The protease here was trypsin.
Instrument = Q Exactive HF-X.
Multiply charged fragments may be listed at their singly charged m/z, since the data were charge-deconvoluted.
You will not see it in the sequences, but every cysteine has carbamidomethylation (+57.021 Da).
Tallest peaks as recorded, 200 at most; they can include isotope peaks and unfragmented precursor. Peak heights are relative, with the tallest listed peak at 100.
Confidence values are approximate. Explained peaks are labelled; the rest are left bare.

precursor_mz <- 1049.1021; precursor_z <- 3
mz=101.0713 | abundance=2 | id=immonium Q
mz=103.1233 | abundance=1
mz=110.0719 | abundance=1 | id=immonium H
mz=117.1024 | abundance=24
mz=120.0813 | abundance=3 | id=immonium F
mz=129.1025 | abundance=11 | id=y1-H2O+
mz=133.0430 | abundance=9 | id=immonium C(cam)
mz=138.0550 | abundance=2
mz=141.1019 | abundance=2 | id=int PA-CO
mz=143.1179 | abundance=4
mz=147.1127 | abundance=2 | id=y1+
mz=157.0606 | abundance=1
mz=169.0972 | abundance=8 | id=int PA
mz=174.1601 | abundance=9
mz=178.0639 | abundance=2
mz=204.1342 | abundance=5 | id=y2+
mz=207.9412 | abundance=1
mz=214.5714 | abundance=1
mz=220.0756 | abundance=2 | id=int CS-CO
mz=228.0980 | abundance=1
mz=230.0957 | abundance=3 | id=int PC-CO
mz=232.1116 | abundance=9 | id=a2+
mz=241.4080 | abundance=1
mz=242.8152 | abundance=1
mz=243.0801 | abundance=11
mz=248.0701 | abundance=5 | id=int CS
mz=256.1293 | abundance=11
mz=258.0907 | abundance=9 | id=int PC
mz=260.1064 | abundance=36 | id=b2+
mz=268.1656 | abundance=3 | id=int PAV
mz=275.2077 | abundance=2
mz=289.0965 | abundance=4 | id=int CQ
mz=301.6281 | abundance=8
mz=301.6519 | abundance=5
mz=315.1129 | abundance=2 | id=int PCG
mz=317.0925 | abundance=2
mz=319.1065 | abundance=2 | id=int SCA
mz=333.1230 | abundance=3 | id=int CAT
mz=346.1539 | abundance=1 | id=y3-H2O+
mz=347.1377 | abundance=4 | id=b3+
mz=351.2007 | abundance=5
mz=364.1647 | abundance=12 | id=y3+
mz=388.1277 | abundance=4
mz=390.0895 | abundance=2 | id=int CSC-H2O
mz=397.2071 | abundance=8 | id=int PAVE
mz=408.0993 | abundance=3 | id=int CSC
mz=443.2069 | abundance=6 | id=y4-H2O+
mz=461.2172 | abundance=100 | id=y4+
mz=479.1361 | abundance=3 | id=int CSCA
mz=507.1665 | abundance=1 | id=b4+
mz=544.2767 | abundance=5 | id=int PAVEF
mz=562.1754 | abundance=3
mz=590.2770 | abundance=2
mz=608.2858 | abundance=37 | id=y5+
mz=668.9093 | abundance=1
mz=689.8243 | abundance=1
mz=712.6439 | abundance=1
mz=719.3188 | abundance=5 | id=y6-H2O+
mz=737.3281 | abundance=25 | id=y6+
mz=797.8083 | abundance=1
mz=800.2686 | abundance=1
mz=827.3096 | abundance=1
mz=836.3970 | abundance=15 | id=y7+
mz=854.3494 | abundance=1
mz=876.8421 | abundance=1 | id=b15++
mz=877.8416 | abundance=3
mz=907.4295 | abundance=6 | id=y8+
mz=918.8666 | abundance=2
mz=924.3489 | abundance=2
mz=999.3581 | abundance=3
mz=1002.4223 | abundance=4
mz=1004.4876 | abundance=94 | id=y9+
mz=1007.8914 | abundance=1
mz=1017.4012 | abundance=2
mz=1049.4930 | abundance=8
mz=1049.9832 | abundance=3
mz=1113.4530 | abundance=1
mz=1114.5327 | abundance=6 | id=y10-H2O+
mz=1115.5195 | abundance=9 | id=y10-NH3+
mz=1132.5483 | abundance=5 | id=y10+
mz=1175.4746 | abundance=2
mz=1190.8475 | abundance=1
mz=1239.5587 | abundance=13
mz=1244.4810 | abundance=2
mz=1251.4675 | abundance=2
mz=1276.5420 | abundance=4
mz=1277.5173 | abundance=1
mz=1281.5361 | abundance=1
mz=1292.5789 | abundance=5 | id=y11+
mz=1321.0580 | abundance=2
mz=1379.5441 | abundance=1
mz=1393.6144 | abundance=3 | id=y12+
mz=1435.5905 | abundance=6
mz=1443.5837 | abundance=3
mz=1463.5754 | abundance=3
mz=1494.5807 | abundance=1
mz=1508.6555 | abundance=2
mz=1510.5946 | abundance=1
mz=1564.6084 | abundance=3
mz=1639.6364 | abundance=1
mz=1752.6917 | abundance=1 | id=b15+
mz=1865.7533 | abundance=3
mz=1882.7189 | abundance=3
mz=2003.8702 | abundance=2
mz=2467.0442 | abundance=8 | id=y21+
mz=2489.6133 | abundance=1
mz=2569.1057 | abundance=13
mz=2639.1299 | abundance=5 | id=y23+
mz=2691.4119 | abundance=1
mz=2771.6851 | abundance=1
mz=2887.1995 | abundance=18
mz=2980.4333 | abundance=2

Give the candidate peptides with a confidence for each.
VCSCATGYMLHDDQNTCQPAVEFPCGK 99%

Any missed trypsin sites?
No, none.

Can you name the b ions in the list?
b2, b3, b4 and b15.